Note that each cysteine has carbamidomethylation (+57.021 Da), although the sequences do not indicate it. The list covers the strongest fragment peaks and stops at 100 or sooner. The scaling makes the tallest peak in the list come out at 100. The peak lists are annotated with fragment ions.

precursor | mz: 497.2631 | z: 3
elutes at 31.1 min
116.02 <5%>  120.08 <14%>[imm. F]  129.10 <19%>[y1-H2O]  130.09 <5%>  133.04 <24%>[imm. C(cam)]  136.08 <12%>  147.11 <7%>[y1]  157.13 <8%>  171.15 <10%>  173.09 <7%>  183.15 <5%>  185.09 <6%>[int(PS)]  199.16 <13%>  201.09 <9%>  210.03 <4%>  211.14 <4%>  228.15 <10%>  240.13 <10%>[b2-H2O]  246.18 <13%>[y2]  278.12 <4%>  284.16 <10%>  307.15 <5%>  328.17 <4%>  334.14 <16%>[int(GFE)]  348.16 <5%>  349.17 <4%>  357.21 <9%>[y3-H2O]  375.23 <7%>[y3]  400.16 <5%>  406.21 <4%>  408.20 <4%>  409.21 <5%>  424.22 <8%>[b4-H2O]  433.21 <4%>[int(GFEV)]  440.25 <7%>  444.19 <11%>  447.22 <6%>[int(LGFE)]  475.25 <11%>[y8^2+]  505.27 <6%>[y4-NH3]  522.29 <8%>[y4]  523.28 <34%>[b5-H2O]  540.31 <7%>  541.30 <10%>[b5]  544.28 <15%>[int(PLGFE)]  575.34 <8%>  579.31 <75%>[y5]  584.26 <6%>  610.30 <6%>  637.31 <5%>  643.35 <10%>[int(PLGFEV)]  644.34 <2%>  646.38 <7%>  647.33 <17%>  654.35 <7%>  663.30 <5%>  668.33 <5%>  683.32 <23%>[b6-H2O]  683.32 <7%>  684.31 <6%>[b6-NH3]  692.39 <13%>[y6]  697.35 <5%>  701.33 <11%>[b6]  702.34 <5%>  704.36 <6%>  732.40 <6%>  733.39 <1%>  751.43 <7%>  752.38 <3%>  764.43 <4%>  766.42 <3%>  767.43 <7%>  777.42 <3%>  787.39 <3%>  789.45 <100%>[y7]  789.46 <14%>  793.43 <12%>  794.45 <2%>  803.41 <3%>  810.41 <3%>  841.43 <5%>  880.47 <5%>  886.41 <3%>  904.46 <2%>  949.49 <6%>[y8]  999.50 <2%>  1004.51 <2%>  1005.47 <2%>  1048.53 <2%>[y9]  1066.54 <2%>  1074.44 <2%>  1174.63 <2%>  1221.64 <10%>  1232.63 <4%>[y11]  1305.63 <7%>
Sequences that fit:
- EKPSVCPLGFEVK (0.99)
Elemental formula: C67H108N16O20S; Calculated monoisotopic mass: 1488.7647 Da; Mass error: +1.9 ppm; Matched intensity: 56%; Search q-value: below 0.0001; Organism: Homo sapiens; Neutral mass: 1488.767 Da; Order taken from the database: E1-K2, P3-S4

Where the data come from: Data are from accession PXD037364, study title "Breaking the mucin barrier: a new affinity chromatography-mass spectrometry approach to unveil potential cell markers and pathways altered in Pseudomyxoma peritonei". Species listed for the study: Homo sapiens and Trypanosoma cruzi cruzi. Digested with trypsin. Which instrument? TripleTOF 6600.